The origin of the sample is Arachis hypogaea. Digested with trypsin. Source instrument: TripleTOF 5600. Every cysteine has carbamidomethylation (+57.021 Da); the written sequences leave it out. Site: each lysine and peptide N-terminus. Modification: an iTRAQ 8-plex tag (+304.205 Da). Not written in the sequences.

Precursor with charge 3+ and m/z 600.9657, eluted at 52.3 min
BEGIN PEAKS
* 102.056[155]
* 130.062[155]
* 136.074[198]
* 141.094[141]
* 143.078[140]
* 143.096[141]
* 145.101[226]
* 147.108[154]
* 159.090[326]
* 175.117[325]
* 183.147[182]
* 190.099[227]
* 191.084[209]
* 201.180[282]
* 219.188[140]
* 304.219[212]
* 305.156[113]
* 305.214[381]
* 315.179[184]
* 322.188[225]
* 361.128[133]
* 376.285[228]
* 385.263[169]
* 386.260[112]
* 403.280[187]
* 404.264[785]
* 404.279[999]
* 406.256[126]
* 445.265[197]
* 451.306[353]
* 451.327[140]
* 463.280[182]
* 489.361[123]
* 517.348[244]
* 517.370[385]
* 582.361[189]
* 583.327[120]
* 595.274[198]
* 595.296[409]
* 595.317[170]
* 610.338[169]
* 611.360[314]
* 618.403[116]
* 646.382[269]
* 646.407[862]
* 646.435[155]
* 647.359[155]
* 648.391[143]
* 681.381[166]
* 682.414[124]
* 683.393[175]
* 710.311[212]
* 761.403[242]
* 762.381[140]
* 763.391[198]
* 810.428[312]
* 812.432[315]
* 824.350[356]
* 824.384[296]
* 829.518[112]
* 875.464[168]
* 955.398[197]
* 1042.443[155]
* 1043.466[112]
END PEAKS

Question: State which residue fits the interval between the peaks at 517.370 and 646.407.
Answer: Between the peaks lies a gap of 129.037, matching glutamate (E), for which the residue mass is 129.043.

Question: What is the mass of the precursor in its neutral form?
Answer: 1799.875 Da, the result of (m/z minus 1.00728) times 3.

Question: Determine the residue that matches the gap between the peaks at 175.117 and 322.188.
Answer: The spacing comes out at 147.071. That corresponds to phenylalanine (F), residue mass 147.068.

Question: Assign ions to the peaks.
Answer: 175.12 -> y1 +R, 322.19 -> y2 +F, 595.30 -> y4 +SW, 710.31 -> y5 +D, 824.38 -> y6 +N, 955.40 -> y7 +M, 1042.44 -> y8 +S, 404.28 -> b1 +V, 517.37 -> b2 +L, 646.41 -> b3 +E, 305.16 -> y2-NH3, 376.29 -> a1, 489.36 -> a2, 618.40 -> a3, 102.06 -> immonium E, 159.09 -> immonium W, 305.21 -> intact tag

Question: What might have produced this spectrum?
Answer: VLEISMNDSWFR (prob. 99%)

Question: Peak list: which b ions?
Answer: b1, b2 and b3.